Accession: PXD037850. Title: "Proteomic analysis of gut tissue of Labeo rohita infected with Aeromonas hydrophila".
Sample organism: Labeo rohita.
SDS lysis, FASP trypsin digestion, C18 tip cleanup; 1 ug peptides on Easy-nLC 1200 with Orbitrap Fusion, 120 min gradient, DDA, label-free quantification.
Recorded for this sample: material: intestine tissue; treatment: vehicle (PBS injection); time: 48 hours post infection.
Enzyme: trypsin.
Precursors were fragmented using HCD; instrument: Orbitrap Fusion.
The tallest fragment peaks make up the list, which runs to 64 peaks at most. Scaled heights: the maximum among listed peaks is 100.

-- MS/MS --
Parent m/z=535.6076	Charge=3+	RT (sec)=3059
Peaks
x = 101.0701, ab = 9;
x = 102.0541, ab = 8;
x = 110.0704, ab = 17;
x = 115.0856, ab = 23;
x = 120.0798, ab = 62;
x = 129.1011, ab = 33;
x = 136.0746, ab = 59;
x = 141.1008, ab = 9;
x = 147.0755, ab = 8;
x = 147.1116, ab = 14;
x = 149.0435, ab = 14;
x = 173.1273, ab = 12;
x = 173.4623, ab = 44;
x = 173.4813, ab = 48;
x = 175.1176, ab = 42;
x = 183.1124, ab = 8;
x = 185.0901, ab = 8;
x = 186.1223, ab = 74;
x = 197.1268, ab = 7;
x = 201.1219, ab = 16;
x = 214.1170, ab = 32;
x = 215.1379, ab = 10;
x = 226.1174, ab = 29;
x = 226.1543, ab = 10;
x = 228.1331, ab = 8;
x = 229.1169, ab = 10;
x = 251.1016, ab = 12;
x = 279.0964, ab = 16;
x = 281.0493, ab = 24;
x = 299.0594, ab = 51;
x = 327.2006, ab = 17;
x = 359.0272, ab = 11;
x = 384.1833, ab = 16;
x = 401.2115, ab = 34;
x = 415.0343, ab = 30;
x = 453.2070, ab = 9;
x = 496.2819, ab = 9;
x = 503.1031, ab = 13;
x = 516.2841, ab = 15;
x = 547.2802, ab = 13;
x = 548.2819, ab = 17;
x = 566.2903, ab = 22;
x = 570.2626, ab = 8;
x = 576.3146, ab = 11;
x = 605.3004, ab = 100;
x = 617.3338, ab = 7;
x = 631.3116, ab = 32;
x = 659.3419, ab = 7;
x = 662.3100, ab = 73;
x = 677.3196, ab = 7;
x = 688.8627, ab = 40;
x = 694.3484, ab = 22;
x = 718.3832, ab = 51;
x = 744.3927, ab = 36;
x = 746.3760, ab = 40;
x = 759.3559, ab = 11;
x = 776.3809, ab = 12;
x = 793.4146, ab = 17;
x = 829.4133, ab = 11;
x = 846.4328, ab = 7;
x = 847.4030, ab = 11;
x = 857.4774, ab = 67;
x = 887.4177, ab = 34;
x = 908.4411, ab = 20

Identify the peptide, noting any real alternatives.
KPSAYDPQLGFPER [very high, 99%]

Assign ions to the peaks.
101.0701 = imm(Q) | 102.0541 = imm(E) | 120.0798 = imm(F) | 136.0746 = imm(Y) | 175.1176 = y1 | 226.1543 = b2 | 384.1833 = y3-NH3 | 401.2115 = y3 | 547.2802 = b5 | 548.2819 = y4 | 605.3004 = y5 | 662.3100 = b6 | 718.3832 = y6 | 759.3559 = b7 | 829.4133 = y7-NH3 | 846.4328 = y7 | 887.4177 = b8

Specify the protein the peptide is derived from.
NADH dehydrogenase [ubiquinone] 1 beta subcomplex subunit 7 (ROHU_026173, A0A498MI42), residues 21 to 34.

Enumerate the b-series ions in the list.
b2, b5, b6, b7 and b8.

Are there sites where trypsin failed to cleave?
Missed sites: 0.